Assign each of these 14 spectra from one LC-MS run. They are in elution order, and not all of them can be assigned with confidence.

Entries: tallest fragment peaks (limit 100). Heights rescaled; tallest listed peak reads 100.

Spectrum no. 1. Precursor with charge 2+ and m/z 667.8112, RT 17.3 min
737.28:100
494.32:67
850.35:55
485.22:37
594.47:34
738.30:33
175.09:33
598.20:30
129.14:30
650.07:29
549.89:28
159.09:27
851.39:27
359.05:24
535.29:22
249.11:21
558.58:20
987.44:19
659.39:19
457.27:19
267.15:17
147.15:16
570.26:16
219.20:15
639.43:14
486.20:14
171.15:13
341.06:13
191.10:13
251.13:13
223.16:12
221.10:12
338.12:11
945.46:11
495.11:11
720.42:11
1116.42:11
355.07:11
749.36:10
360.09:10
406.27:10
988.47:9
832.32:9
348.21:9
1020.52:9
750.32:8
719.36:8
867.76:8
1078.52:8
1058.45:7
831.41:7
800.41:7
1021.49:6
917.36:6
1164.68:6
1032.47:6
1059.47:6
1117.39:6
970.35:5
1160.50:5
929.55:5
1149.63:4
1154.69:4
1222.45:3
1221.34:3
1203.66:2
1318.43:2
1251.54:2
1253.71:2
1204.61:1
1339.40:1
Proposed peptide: FAEHISDECKR
Confidence: 99%
Runners-up: none close
Ion assignments: 737.28 y6, 494.32 y8²⁺, 850.35 y7, 485.22 b4, 594.47 y10²⁺, 738.30 y6 13C, 175.09 y1, 598.20 b5, 549.89 y9-H2O²⁺, 851.39 y7 13C, 535.29 y4, 987.44 y8, 457.27 a4, 570.26 a5, 219.20 b2, 486.20 b4 13C, 191.10 a2, 1116.42 y9, 406.27 y3, 988.47 y8 13C, 832.32 y7-H2O, 348.21 b3, 719.36 y6-H2O, 800.41 b7, 1032.47 b9, 1117.39 y9 13C, 970.35 y8-NH3, 1160.50 b10, 929.55 b8

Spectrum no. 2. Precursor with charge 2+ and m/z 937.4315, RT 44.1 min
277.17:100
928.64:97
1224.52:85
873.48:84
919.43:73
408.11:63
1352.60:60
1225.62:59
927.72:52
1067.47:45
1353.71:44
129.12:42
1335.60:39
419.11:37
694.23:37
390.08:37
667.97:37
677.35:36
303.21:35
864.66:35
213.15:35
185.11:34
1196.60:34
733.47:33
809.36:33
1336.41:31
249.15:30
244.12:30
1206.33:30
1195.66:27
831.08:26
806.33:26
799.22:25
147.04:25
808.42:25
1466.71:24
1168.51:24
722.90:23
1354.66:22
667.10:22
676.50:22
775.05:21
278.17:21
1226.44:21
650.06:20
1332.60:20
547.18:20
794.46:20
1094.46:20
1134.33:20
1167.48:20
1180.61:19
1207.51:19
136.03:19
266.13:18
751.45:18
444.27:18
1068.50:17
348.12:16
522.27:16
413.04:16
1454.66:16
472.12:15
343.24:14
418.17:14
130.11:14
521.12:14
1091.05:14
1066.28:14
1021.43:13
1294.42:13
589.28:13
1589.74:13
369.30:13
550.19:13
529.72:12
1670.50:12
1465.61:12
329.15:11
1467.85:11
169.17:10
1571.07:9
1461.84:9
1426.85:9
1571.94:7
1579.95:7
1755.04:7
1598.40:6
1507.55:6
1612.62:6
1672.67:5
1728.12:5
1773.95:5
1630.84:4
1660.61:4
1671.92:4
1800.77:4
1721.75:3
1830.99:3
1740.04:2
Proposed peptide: EFMIQGGDFTRGDGTGGK as its M+1 isotope
Confidence: 90%
Runners-up: none close
Ion assignments: 277.17 b2, 1224.52 y13, 408.11 b3, 1352.60 y14, 1225.62 y13 13C, 927.72 parent-H2O²⁺, 1353.71 y14 13C, 129.12 y1-H2O, 1335.60 y14-NH3, 419.11 y5, 390.08 b3-H2O, 733.47 y15²⁺, 1336.41 y14-NH3 13C, 249.15 a2, 244.12 y3-NH3, 147.04 y1, 1167.48 y12, 1454.66 b13, 521.12 b4, 1465.61 y15, 1612.62 b15

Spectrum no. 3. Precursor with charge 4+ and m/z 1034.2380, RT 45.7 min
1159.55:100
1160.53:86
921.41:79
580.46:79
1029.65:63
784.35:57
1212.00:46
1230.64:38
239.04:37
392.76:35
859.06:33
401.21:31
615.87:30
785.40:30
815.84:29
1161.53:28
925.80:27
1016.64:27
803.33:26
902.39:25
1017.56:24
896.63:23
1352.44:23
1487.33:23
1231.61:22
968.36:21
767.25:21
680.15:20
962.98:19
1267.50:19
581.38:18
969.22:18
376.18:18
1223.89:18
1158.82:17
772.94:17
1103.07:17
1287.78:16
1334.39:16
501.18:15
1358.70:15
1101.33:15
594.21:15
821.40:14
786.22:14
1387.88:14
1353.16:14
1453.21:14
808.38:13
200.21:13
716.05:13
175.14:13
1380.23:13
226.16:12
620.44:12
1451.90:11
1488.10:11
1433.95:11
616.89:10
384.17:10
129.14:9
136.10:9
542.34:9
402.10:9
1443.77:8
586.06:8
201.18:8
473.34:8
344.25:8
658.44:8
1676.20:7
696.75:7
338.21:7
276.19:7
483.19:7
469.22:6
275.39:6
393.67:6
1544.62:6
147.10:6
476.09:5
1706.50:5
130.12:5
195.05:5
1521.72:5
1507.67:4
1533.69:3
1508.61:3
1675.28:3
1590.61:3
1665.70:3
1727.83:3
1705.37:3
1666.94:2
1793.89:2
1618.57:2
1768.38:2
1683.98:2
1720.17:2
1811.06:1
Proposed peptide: HTVYPKPEEWPKSEYSEIDEEEAQAPYDPTGKPER as its M+2 isotope
Confidence: 98%
Runners-up: none close
Ion assignments: 1159.55 y10, 1160.53 y10 13C, 580.46 y10²⁺, 784.35 y7, 1230.64 y11, 239.04 b2, 392.76 y7²⁺, 859.06 b21³⁺, 401.21 y3, 615.87 y11²⁺, 785.40 y7 13C, 815.84 b20³⁺, 1352.44 b22²⁺, 1487.33 b25²⁺, 1231.61 y11 13C, 968.36 b24³⁺, 1267.50 b10, 1158.82 b19²⁺, 772.94 b19³⁺, 1287.78 b21²⁺, 501.18 b4, 1358.70 y12, 1101.33 b18²⁺, 1387.88 b23²⁺, 175.14 y1, 1451.90 b24²⁺, 384.17 y3-NH3, 136.10 imm. Y, 402.10 y3 13C, 344.25 y6²⁺, 338.21 b3, 483.19 b4-H2O, 1590.61 y27²⁺, 1665.70 b28-H2O²⁺

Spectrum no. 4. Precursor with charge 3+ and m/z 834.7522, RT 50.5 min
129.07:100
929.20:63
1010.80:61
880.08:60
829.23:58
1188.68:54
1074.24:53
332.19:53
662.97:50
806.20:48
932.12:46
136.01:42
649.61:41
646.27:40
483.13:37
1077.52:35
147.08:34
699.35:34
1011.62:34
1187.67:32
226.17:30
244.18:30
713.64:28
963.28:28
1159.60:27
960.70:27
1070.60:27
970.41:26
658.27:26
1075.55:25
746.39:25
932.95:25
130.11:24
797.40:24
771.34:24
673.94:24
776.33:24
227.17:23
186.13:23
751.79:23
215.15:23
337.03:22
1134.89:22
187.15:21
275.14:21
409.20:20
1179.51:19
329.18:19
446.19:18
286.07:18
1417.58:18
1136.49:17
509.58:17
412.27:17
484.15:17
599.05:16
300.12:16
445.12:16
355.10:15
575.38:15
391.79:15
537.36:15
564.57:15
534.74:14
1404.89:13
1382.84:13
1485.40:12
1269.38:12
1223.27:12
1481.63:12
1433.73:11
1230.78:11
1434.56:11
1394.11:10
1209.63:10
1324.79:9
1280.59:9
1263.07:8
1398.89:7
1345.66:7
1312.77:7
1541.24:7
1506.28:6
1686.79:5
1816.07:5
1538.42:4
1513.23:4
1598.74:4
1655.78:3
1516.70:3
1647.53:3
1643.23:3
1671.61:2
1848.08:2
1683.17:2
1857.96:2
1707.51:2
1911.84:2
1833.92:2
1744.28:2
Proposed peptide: RTELFVAAEGIHTGQFVYC[+47.9847]GKK
Confidence: 90%
Runners-up: none close
Ion assignments: 129.07 a1 or y1-H2O, 929.20 b17²⁺, 1010.80 b18²⁺, 332.19 y3, 662.97 b12²⁺, 806.20 b15²⁺, 136.01 imm. Y, 646.27 y5, 483.13 y4, 1077.52 y9, 147.08 y1, 1187.67 b11, 713.64 b13²⁺, 658.27 y11²⁺, 746.39 b6, 797.40 b15-NH3²⁺ or b15-H2O²⁺, 275.14 y2, 409.20 b7²⁺, 509.58 b9²⁺, 1324.79 b12

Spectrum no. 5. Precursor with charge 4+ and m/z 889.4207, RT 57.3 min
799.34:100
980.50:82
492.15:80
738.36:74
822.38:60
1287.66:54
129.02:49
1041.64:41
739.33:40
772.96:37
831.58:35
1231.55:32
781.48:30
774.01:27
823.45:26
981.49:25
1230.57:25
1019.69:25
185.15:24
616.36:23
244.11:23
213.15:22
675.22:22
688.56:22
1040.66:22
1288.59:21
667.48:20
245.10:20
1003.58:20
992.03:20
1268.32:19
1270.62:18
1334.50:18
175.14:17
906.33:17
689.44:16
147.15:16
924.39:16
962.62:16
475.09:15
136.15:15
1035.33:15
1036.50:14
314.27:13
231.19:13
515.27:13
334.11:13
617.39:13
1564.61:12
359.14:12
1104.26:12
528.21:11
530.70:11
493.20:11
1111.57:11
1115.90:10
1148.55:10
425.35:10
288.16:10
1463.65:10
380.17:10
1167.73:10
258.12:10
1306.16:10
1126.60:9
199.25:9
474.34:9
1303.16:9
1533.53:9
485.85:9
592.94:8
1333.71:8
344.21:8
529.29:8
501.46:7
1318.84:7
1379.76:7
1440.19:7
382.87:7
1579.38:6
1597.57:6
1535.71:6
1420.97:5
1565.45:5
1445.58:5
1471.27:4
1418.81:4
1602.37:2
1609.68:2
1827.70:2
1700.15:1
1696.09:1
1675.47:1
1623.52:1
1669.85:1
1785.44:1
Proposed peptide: not identified

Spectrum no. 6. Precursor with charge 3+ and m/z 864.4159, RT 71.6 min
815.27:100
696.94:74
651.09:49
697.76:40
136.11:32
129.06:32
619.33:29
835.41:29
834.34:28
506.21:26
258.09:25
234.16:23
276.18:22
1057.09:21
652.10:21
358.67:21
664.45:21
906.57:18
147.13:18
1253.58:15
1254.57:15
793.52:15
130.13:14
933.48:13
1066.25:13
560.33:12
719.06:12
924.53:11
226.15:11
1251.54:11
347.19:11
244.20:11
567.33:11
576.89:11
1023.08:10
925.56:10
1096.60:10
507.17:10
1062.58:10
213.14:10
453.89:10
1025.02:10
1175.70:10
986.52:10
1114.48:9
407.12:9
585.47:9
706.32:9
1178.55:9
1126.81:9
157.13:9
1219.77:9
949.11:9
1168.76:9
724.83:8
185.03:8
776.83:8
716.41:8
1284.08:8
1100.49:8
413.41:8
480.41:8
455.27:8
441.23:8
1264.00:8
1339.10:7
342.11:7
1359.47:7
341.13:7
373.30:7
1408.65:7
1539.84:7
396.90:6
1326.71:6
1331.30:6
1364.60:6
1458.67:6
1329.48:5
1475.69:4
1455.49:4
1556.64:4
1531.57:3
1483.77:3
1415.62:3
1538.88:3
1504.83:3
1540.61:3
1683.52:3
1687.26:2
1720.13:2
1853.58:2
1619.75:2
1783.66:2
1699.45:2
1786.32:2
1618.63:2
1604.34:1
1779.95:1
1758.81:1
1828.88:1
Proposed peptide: RSFDIPPPPMDPDHDYYSIISK as its M+1 isotope
Confidence: 99%
Runners-up: none close
Ion assignments: 815.27 b21³⁺, 136.11 imm. Y, 129.06 a1 or y1-H2O, 619.33 b5, 506.21 b4, 234.16 y2, 1057.09 b18-H2O²⁺, 358.67 b6²⁺, 147.13 y1, 1253.58 b11, 1254.57 b11 13C, 1066.25 b18²⁺, 226.15 b2-H2O, 347.19 y3, 244.20 b2, 507.17 b4 13C, 986.52 y17²⁺, 724.83 b13-NH3²⁺ or b13-H2O²⁺, 716.41 b6, 1100.49 y19²⁺, 373.30 b3-H2O

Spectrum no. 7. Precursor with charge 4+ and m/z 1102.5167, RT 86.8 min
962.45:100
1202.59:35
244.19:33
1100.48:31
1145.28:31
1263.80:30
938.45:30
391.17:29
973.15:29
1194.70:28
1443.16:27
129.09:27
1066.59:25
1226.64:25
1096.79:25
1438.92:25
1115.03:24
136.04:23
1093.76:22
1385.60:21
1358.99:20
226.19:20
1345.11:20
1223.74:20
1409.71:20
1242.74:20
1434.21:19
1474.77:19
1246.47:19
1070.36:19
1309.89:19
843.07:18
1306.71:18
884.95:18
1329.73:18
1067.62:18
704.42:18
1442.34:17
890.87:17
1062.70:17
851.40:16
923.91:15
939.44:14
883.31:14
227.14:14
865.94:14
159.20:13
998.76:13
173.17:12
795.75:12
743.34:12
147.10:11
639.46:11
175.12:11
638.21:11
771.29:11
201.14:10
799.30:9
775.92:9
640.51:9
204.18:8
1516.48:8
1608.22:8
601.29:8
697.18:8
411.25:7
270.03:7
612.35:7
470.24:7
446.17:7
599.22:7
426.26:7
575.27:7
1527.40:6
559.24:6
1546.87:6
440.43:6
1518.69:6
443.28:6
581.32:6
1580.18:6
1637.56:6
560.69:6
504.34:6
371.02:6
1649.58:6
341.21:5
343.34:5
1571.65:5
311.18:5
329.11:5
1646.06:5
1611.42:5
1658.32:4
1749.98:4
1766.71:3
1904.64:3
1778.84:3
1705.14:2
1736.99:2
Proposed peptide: QTGRPEMVVGWYHSHPGFGCWLSGVDINTQQSFEALSER as its M+1 isotope
Confidence: 70%
Runners-up: QTGRPEMVVGWYHSHPGFGCWLSGVDIN[+0.9840]TQQSFEALSER (20%)
Ion assignments, assuming the first: 962.45 b26³⁺, 1202.59 y32³⁺, 1263.80 b22²⁺ or y23-H2O²⁺, 938.45 y8, 391.17 y3, 1194.70 y10, 1066.59 y9, 136.04 imm. Y, 1385.60 b25²⁺, 1409.71 y12, 843.07 b22³⁺, 1067.62 y9 13C, 704.42 y6, 890.87 b24³⁺, 1062.70 b19²⁺, 851.40 y7, 923.91 b25³⁺, 939.44 y8 13C, 159.20 imm. W, 743.34 b20³⁺, 175.12 y1, 575.27 y5, 443.28 b4, 504.34 y4, 1705.14 y30²⁺, 1736.99 y15

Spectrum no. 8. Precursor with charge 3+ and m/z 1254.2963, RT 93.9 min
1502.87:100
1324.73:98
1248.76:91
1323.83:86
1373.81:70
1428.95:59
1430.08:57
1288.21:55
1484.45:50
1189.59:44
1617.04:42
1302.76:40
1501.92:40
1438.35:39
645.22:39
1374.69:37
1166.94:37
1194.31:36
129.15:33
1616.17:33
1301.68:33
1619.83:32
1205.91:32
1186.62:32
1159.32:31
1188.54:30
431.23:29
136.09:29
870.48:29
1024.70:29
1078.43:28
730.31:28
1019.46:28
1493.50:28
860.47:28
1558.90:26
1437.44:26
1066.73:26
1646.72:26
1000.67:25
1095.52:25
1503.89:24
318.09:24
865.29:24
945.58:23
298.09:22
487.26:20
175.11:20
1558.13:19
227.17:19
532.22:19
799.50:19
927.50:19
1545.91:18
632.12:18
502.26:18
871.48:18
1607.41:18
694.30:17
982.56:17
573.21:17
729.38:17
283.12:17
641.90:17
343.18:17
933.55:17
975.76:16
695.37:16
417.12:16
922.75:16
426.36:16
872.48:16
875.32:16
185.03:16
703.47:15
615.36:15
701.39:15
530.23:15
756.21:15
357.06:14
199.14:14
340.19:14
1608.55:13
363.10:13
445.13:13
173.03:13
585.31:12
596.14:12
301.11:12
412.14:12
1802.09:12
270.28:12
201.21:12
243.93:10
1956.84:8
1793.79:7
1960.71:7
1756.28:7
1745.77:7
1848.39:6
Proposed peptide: LSDDVDLEQVANETHGHVGADLAALCSEAALQAIRK as its M+1 isotope
Confidence: 95%
Runners-up: none close
Ion assignments: 1323.83 y26²⁺, 1373.81 y13, 1288.21 y25²⁺, 1189.59 y11, 1302.76 y12, 1501.92 y29²⁺, 645.22 b6, 1374.69 y13 13C, 1166.94 y23²⁺, 1194.31 b23²⁺, 129.15 y1-H2O, 1616.17 y31²⁺, 431.23 b4, 870.48 y8, 1019.46 y20²⁺, 1437.44 y28²⁺, 298.09 b3-H2O, 487.26 y4, 1558.13 y15 or y30²⁺, 799.50 y7, 502.26 a5, 871.48 y8 13C, 982.56 y9-NH3, 615.36 y5, 530.23 b5, 173.03 a2, 201.21 b2

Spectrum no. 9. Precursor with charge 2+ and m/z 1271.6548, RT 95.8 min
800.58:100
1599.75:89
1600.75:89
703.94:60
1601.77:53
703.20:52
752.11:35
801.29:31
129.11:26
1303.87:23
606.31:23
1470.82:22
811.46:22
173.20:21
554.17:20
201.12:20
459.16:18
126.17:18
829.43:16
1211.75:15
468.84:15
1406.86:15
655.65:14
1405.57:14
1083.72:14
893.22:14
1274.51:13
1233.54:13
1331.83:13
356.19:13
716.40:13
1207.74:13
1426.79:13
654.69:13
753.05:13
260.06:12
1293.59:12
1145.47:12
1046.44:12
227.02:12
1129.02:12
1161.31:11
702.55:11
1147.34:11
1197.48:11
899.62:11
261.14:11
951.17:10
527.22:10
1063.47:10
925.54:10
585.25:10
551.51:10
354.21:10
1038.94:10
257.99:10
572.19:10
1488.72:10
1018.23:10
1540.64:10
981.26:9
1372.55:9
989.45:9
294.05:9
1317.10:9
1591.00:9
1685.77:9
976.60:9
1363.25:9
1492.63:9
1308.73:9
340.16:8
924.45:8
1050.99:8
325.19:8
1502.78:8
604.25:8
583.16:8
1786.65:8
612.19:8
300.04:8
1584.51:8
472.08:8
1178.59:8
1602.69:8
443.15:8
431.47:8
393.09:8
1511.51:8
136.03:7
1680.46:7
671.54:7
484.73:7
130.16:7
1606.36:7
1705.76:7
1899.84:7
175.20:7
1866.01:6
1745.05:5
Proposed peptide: SLEEILSGIPPPPPPAMTNEAGAPR as its M+1 isotope
Confidence: 90%
Runners-up: none close
Ion assignments: 800.58 y16²⁺, 1599.75 y16, 1600.75 y16 13C, 703.20 y14²⁺, 752.11 y15²⁺, 606.31 y12²⁺, 811.46 b8-H2O, 173.20 a2, 554.17 b5-H2O, 201.12 b2, 459.16 b4, 829.43 b8, 1405.57 y14, 1233.54 b12, 572.19 b5, 1308.73 y13, 924.45 b9-H2O, 325.19 y3-H2O, 1502.78 y15, 175.20 y1

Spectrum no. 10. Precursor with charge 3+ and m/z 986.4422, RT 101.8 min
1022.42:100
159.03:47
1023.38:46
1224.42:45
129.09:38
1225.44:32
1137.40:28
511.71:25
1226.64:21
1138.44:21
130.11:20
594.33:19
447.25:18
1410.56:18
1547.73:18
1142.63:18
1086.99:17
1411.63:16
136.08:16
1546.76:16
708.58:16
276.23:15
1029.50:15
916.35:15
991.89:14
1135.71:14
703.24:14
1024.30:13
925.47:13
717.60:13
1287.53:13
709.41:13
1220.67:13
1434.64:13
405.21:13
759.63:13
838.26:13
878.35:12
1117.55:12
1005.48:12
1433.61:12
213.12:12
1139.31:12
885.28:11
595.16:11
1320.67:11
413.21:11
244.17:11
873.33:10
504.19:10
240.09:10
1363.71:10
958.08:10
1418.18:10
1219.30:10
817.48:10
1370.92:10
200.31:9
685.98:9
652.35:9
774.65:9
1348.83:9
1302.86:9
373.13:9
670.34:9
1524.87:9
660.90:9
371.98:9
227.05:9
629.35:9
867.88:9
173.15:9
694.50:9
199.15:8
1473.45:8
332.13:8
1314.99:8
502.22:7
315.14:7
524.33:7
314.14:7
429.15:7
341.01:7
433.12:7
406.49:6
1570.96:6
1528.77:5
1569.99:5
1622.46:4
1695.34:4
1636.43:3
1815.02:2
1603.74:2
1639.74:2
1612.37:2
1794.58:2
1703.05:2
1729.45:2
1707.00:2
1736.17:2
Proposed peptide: FKEPPAFGPMCDLLWSDPSEDFGNEK as its M+1 isotope
Confidence: 98%
Runners-up: none close
Ion assignments: 1022.42 y9, 159.03 imm. W, 1023.38 y9 13C, 1224.42 y11, 129.09 y1-H2O, 1225.44 y11 13C, 1137.40 y10, 511.71 y9²⁺, 1138.44 y10 13C, 594.33 y5, 447.25 y4, 1410.56 y12, 1547.73 b14 13C, 1411.63 y12 13C, 1546.76 b14, 708.58 b13-H2O²⁺, 276.23 b2 or y2, 925.47 y8, 717.60 b13²⁺, 1434.64 b13 13C, 405.21 b3, 838.26 y7, 1005.48 y9-NH3, 1433.61 b13, 1320.67 b12, 817.48 b7, 652.35 b6-H2O, 670.34 b6, 660.90 b12²⁺, 502.22 b4, 429.15 y4-H2O, 1528.77 b14-H2O

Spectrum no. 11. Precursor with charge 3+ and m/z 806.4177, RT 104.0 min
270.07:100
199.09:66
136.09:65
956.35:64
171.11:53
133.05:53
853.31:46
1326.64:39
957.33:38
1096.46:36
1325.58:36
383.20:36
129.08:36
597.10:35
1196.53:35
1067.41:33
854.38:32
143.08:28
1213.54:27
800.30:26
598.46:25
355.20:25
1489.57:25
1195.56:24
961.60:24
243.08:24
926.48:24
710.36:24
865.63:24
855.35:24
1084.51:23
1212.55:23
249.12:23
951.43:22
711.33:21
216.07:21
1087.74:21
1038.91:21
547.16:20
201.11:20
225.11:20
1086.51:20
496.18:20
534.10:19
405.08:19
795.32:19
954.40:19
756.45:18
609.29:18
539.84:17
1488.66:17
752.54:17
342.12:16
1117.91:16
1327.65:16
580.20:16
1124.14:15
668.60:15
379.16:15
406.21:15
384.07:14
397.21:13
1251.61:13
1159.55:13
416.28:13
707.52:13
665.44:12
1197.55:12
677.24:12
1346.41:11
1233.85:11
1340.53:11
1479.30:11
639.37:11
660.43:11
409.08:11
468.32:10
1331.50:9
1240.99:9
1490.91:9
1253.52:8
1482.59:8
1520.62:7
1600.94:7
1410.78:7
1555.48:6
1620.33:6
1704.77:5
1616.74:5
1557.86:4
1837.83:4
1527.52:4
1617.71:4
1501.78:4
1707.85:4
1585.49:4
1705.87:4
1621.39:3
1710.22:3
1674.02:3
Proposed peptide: GLVLIAFSQYLQQCPFD[-18.0106]EHVK
Confidence: 50%
Runners-up: GLVLIAFSQYLQQCPFDE[-18.0106]HVK (35%)
Ion assignments, assuming the first: 270.07 b3, 136.09 imm. Y, 956.35 y8, 171.11 b2, 853.31 y7, 957.33 y8 13C, 1325.58 y11, 383.20 y3 or b4, 129.08 y1-H2O, 1067.41 y9-NH3, 854.38 y7 13C, 143.08 a2, 355.20 a4, 961.60 y16²⁺, 1084.51 y9, 1212.55 y10, 547.16 b10²⁺, 1086.51 b19²⁺, 405.08 y10³⁺, 756.45 y6, 609.29 y5, 539.84 y13³⁺, 1488.66 y12, 1124.14 y19²⁺, 468.32 a5, 1616.74 y13, 1617.71 y13 13C

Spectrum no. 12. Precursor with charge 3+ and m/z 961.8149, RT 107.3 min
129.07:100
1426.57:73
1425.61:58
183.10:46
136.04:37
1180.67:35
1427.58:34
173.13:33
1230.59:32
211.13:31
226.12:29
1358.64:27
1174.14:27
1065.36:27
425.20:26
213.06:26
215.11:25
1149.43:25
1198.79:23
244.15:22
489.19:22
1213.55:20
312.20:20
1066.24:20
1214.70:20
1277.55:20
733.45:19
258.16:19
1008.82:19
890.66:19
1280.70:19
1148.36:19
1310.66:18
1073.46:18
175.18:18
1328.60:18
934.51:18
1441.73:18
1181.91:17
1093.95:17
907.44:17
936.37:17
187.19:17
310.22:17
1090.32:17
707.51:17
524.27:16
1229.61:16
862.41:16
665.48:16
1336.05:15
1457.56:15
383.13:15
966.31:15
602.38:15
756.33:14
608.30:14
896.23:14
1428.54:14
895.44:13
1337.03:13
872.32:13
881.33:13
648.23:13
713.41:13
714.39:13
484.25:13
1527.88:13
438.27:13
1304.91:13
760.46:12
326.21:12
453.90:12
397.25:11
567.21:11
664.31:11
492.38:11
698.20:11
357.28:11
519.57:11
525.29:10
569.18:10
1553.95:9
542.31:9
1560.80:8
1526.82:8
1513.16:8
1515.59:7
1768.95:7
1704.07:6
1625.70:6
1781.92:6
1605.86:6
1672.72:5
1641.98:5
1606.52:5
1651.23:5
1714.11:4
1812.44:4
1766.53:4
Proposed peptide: VDPLVSLM[+15.9949]MVEKVPDSTYEMIGGLDK as its M+1 isotope
Confidence: 50%
Runners-up: VDPLVSLMM[+15.9949]VEKVPDSTYEMIGGLDK as its M+1 isotope (45%)
Ion assignments, assuming the first: 129.07 y1-H2O, 1425.61 y13, 136.04 imm. Y, 1230.59 b11, 1358.64 b12, 425.20 b4, 215.11 b2, 489.19 y5, 1213.55 y11, 312.20 b3, 1214.70 y11 13C, 733.45 y7, 1328.60 y12, 524.27 b5, 1229.61 y22²⁺, 862.41 y8, 602.38 y6, 713.41 y13²⁺, 397.25 a4, 1781.92 y16

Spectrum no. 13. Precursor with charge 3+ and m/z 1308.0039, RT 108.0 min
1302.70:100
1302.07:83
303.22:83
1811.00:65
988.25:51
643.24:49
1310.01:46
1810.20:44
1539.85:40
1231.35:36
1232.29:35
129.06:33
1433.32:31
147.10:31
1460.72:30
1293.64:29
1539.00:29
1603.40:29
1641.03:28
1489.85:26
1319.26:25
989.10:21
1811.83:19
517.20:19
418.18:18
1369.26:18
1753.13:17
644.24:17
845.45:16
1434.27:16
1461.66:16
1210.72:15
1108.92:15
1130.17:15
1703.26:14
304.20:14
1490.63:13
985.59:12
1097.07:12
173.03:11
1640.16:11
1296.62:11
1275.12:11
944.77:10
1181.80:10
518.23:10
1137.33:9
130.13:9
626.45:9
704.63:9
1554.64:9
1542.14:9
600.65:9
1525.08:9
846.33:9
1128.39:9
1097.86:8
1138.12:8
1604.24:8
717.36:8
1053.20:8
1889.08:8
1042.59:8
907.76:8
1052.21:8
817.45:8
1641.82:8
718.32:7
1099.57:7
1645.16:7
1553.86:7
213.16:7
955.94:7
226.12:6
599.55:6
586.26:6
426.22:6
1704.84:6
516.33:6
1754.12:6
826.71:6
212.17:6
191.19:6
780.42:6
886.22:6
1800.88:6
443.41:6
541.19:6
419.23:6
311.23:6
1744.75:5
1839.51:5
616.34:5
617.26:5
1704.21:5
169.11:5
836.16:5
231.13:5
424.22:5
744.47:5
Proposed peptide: RGTGGVDTAAVGGVFDVSN[+0.9840]ADRLGFSEVELVQTVVDGVK
Confidence: 75%
Runners-up: none close
Ion assignments: 1302.07 parent-H2O³⁺, 303.22 y3, 988.25 y18²⁺, 643.24 b7, 1310.01 b27-H2O²⁺, 1810.20 b36²⁺, 129.06 a1 or y1-H2O, 1433.32 b29²⁺, 147.10 y1, 1460.72 b16, 1603.40 b32²⁺, 1489.85 b30²⁺, 1319.26 b27²⁺, 517.20 y5, 418.18 y4, 1753.13 b35²⁺, 644.24 b7 13C, 845.45 y8, 1461.66 b16 13C, 1108.92 b23²⁺, 1703.26 b34²⁺, 985.59 b11, 1640.16 y32²⁺, 1137.33 b24²⁺, 1554.64 y30²⁺, 846.33 y8 13C, 717.36 y7, 1042.59 b12, 1099.57 b13, 780.42 b17²⁺, 1800.88 y17-H2O, 419.23 y4 13C, 1744.75 b19-NH3, 616.34 y6, 744.47 b8

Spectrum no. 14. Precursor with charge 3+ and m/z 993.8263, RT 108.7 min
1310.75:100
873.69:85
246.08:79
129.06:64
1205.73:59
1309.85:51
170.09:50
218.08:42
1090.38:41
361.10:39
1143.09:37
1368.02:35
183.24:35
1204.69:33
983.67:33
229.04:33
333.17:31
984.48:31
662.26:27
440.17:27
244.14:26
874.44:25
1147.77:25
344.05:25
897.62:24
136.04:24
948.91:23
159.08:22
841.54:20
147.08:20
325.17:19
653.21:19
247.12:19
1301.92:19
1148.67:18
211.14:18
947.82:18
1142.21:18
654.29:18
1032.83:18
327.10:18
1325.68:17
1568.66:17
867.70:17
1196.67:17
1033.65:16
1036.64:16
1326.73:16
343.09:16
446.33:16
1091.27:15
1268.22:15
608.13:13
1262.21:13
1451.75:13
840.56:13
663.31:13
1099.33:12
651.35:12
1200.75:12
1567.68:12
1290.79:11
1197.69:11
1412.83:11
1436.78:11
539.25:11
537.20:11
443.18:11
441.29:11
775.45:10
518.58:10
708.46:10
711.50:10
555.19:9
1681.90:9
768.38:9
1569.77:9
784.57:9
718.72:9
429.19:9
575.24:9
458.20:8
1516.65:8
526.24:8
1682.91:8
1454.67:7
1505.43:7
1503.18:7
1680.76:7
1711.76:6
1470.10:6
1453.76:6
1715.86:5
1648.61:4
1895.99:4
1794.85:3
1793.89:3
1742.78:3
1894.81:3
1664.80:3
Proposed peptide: NMDPLNDNVATLLNQSSDKFVSELWK as its M+1 isotope
Confidence: 98%
Runners-up: none close
Ion assignments: 873.69 y23³⁺, 246.08 b2, 129.06 y1-H2O, 1309.85 y23²⁺, 218.08 a2, 1090.38 y19²⁺, 361.10 b3, 1204.69 y21²⁺, 983.67 y17²⁺, 229.04 b2-NH3, 333.17 y2, 662.26 y5, 440.17 b4-H2O, 1147.77 y20²⁺, 344.05 b3-NH3, 897.62 y15²⁺, 159.08 imm. W, 147.08 y1, 947.82 y16²⁺, 1325.68 y11, 1036.64 y8, 1326.73 y11 13C, 343.09 b3-H2O or b6²⁺, 446.33 y3, 663.31 y5 13C, 1567.68 y13, 1436.78 y12-NH3, 441.29 b4-H2O 13C, 775.45 y13-H2O²⁺, 784.57 y13²⁺, 429.19 y3-NH3, 575.24 y4, 458.20 b4, 1680.76 y14, 1453.76 y12, 1895.99 y16 13C, 1794.85 y15 13C, 1793.89 y15, 1894.81 y16

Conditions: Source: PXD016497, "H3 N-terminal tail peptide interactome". The sample was taken from Xenopus laevis. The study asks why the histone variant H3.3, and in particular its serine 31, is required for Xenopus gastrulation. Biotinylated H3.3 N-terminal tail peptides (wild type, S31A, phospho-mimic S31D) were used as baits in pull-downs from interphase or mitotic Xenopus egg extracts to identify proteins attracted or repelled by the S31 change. The sample: material: egg extract; extract: biotinylated H3.3 N-terminal tail peptide pull-down, streptavidin beads. Digestion was done with trypsin. The instrument was Orbitrap Fusion, and the fragmentation method was HCD. Expect fragment mass errors of up to 0.5 m/z.